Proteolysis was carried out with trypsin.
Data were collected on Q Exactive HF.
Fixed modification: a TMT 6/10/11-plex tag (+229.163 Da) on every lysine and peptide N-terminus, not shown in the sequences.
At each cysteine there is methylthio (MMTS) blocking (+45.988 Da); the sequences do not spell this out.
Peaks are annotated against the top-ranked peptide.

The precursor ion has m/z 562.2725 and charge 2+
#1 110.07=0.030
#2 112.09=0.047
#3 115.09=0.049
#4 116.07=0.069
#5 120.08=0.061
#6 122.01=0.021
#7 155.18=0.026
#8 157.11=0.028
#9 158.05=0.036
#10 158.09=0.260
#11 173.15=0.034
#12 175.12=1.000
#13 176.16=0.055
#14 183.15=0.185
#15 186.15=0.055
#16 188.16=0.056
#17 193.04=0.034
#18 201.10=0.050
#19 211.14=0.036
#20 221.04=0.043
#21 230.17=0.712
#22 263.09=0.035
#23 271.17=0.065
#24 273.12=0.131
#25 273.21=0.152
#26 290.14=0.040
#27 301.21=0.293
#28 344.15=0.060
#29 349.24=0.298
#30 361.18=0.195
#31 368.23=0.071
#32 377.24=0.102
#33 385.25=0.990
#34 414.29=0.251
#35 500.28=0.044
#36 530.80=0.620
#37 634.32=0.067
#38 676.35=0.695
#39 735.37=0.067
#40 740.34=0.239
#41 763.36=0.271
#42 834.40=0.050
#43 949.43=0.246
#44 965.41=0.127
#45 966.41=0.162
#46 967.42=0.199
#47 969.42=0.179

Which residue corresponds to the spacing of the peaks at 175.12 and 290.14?
For a gap of 115.02, the match is aspartate (D), with residue mass 115.03.

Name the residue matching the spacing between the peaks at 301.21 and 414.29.
The interval measures 113.08 and matches leucine or isoleucine (L/I), residue mass 113.08.

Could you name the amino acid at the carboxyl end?
Arginine (R)

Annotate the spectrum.
175.12 (y1) | 290.14 (y2) | 361.18 (y3) | 301.21 (b1) | 414.29 (b2) | 634.32 (b4) | 763.36 (b5) | 834.40 (b6) | 949.43 (b7) | 157.11 (y1-H2O) | 158.09 (y1-NH3) | 273.12 (y2-NH3) | 344.15 (y3-NH3) | 273.21 (a1) | 735.37 (a5) | 112.09 (imm. R-NH3) | 230.17 (cleaved tag)

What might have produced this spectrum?
1. ALCAEADR | firm

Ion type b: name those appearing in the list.
b1, b2, b4, b5, b6 and b7.

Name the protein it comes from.
Spectrin alpha chain, non-erythrocytic 1 (Sptan1, P16546, Mus musculus), residues 313 to 320; the same sequence is also encoded elsewhere (other genes: 3).

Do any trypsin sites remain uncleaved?
None.